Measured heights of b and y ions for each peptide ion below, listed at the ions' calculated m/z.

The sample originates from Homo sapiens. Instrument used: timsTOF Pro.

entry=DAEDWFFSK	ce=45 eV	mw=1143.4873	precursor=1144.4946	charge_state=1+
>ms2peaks
316.114 Th, 414 "b_3"
381.213 Th, 242 "y_3"
431.141 Th, 768 "b_4"
528.282 Th, 525 "y_4"
617.220 Th, 444 "b_5"
714.361 Th, 475 "y_5"
764.289 Th, 1000 "b_6"
829.388 Th, 252 "y_6"
911.357 Th, 465 "b_7"
958.430 Th, 222 "y_7"
998.389 Th, 374 "b_8"
1029.468 Th, 263 "y_8"
$$$$

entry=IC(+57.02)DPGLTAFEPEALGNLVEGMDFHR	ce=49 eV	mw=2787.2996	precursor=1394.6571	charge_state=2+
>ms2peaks
459.246 Th, 917 "y_3"
757.355 Th, 1000 "b_7"
762.335 Th, 306 "y_6"
828.392 Th, 944 "b_8"
990.446 Th, 694 "y_8"
1217.573 Th, 306 "y_10"
1274.595 Th, 583 "y_11"
1684.811 Th, 722 "y_15"
$$$$

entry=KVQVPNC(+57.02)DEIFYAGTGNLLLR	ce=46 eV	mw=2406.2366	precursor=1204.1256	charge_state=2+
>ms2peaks
356.229 Th, 299 "b_3"
455.298 Th, 582 "b_4"
552.350 Th, 343 "b_5"
666.393 Th, 702 "b_6"
685.436 Th, 582 "y_6"
914.542 Th, 299 "y_9"
1183.578 Th, 567 "b_10"
1581.827 Th, 1000 "y_14"
$$$$

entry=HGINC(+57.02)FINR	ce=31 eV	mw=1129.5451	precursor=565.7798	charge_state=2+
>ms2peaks
195.088 Th, 90 "b_2"
289.162 Th, 230 "y_2"
308.172 Th, 369 "b_3"
402.246 Th, 152 "y_3"
422.215 Th, 199 "b_4"
549.314 Th, 312 "y_4"
582.245 Th, 369 "b_5"
709.345 Th, 383 "y_5"
729.314 Th, 189 "b_6"
823.388 Th, 928 "y_6"
842.398 Th, 111 "b_7"
936.472 Th, 370 "y_7"
956.441 Th, 82 "b_8"
993.493 Th, 1000 "y_8"
$$$$

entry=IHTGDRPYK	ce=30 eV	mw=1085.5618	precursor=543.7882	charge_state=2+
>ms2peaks
251.150 Th, 896 "b_2"
352.198 Th, 552 "b_3"
524.246 Th, 264 "b_5"
563.330 Th, 115 "y_4"
735.378 Th, 828 "y_6"
836.426 Th, 1000 "y_7"
973.485 Th, 115 "y_8"
$$$$

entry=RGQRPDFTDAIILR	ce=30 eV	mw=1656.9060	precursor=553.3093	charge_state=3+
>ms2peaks
249.648 Th, 582 "b_4++"
288.203 Th, 227 "y_2"
342.188 Th, 255 "b_3"
355.688 Th, 943 "b_6++"
401.287 Th, 511 "y_3"
498.290 Th, 170 "b_4"
514.371 Th, 440 "y_4"
537.260 Th, 447 "b_9++"
572.778 Th, 426 "b_10++"
580.819 Th, 376 "y_10++"
585.408 Th, 305 "y_5"
629.320 Th, 496 "b_11++"
685.862 Th, 411 "b_12++"
700.435 Th, 404 "y_6"
742.404 Th, 277 "b_13++"
751.410 Th, 610 "y_13++"
801.483 Th, 1000 "y_7"
948.551 Th, 667 "y_8"
1160.631 Th, 71 "y_10"
$$$$

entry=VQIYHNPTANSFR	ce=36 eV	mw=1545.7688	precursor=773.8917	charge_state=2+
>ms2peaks
228.134 Th, 371 "b_2"
322.187 Th, 47 "y_2"
341.218 Th, 423 "b_3"
409.219 Th, 103 "y_3"
504.282 Th, 127 "b_4"
523.262 Th, 239 "y_4"
594.299 Th, 207 "y_5"
641.341 Th, 460 "b_5"
695.347 Th, 239 "y_6"
755.383 Th, 314 "b_6"
792.400 Th, 1000 "y_7"
852.436 Th, 52 "b_7"
906.443 Th, 521 "y_8"
953.484 Th, 56 "b_8"
1043.502 Th, 512 "y_9"
1206.565 Th, 272 "y_10"
1319.649 Th, 314 "y_11"
$$$$

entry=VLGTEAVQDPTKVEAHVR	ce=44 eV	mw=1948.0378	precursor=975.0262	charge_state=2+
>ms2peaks
482.283 Th, 771 "y_4"
571.309 Th, 406 "b_6"
611.326 Th, 338 "y_5"
670.377 Th, 338 "b_7"
710.394 Th, 662 "y_6"
798.436 Th, 324 "b_8"
913.463 Th, 892 "b_9"
939.537 Th, 338 "y_8"
1036.590 Th, 284 "y_9"
1111.563 Th, 635 "b_11"
1151.617 Th, 1000 "y_10"
1279.675 Th, 392 "y_11"
$$$$